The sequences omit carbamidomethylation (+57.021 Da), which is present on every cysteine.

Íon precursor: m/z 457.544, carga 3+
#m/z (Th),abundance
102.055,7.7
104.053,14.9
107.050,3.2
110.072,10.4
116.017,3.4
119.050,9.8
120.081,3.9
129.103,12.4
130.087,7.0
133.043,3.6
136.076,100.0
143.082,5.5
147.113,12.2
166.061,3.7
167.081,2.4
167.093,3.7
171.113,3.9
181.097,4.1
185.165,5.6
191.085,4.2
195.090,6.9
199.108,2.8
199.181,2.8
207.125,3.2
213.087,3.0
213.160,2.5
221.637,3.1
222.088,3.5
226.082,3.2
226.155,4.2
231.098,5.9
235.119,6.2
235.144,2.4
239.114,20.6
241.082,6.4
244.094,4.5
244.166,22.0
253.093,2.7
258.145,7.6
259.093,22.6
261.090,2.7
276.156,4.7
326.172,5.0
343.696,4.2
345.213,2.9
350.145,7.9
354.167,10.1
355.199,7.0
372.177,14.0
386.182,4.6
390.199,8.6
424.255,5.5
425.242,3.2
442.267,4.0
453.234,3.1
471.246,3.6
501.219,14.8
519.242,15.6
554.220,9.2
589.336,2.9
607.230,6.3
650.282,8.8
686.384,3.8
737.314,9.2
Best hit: EEIVYSMENEK
Certainty: near certain, 99%
Modifications: none; Monoisotopic mass: 1369.6071 Da; Explained intensity: 56%; Bonds covered: 9 of 10; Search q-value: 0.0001; Residues whose order the peaks leave open: none
Peak identities:
ion	m/z
immonium Y	136.076
b2	259.093
y4	519.242
immonium M	104.053
b3	372.177
y1-H2O	129.103
y1	147.113
b3-H2O	354.167
y6	737.314
y5	650.282
y3	390.199
a1	102.055
y2-H2O	258.145
y1-NH3	130.087
b2-H2O	241.082
a2	231.098
int(IV-CO)	185.165
y2	276.156
int(EN)	244.094
b4	471.246
int(EN-H2O)	226.082
b4-H2O	453.234
int(ME)	261.090
int(IV)	213.160

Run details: Proteolytic enzyme: trypsin. The fragments were produced by HCD.